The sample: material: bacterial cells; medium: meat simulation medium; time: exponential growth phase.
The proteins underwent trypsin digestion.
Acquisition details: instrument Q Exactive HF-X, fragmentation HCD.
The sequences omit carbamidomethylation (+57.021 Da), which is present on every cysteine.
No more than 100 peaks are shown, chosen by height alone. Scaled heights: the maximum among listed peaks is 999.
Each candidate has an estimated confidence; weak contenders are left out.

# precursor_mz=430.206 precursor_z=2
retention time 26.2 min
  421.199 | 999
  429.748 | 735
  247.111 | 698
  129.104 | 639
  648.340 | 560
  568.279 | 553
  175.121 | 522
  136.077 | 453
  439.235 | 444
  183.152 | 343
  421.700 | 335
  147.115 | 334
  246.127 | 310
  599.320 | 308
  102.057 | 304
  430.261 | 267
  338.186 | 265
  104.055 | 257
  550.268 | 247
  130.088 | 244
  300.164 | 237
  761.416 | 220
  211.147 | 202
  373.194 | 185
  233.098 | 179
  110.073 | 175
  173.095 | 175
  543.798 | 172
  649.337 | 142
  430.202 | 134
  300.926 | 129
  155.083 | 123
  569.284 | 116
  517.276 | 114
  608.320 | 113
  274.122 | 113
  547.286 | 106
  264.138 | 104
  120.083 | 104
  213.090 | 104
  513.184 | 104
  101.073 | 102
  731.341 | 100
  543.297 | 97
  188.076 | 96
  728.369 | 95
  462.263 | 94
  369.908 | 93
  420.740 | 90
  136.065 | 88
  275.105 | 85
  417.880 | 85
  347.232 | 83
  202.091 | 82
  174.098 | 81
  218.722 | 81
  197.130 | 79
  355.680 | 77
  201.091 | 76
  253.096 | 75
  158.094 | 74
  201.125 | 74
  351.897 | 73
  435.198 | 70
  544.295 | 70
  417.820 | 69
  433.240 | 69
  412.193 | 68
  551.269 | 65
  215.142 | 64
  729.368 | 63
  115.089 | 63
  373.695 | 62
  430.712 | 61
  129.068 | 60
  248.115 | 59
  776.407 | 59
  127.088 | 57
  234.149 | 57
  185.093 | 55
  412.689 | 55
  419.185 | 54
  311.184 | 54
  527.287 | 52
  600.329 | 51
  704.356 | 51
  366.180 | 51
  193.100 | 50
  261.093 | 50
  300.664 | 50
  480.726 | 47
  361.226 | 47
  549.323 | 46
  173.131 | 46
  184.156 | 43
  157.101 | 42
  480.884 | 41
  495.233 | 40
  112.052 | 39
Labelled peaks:
| m/z | ion |
|---|---|
| 102.06 | imm(E) |
| 104.06 | imm(M) |
| 110.07 | imm(H) |
| 129.10 | y1-H2O |
| 130.09 | y1-NH3 |
| 147.12 | y1 |
| 233.10 | a2 |
| 234.15 | y2 |
| 261.09 | b2 |
| 300.16 | y5^2 |
| 300.66 | y5^2 13C |
| 347.23 | y3 |
| 355.68 | y6-H2O^2 |
| 366.18 | internal HDL |
| 421.20 | prec-H2O^2 |
| 421.70 | prec-H2O^2 13C |
| 462.26 | y4 |
| 513.18 | b4 |
| 599.32 | y5 |
| 600.33 | y5 13C |
| 728.37 | y6 |
| 729.37 | y6 13C |
Ranked matches: {"MEHDLSK": "high"}
Mods: none; Calculated monoisotopic mass: 858.3906 Da; Intensity explained: 30%; Protein: Flavocytochrome c (RAK27_07835, A0AAW9K2B2); Residues whose order the peaks leave open: none